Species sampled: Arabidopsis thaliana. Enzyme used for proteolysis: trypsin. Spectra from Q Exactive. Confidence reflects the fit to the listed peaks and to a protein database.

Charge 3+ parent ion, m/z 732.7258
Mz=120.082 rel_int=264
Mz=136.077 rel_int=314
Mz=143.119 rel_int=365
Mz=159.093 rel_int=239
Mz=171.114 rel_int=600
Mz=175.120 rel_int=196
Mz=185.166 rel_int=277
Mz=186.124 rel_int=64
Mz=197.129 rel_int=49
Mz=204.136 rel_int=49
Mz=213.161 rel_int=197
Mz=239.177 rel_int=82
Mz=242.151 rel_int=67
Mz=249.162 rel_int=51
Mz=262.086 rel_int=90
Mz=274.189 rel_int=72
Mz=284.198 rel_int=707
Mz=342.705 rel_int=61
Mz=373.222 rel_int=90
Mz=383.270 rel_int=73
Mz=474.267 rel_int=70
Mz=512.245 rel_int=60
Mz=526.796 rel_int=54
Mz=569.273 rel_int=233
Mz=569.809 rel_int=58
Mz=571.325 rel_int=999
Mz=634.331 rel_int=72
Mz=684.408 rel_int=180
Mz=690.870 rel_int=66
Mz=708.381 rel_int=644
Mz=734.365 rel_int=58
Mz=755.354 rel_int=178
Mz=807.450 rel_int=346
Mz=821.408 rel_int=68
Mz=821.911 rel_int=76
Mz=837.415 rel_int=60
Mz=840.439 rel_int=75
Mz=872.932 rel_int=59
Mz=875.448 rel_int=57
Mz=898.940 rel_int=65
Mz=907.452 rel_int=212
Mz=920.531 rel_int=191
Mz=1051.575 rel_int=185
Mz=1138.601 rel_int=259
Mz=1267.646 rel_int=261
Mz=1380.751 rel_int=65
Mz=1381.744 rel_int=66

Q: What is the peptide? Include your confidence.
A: AVIVATNM[Oxidation]LESMIVHPTPTR
Confidence: very high, 99%

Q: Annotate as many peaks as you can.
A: a2 = 143.119, b2 = 171.114, y1 = 175.120, internal VI-CO = 185.166, internal VI = 213.161, internal NM[Oxidation] = 262.086, b3 = 284.198, y3 = 373.222, b4 = 383.270, y4 = 474.267, y10 2+ = 569.809, y5 = 571.325, y11 2+ = 634.331, y12 2+ = 690.870, y6 = 708.381, y7 = 807.450, y14 2+ = 821.408, y14 2+ 13C = 821.911, y16-NH3 2+ = 898.940, y16 2+ = 907.452, y8 = 920.531, y9 = 1051.575, y10 = 1138.601, y11 = 1267.646, y12 = 1380.751, y12 13C = 1381.744

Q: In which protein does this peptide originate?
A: Plastidial pyruvate kinase 2 (PKP2, Q9FLW9), residues 378 to 397; number of other genes with the same peptide: 1.

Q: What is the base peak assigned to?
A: The ion y5 accounts for m/z 571.325: the last 5 residues (PTPTR), charge 1+.

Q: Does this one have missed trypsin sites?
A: No missed sites.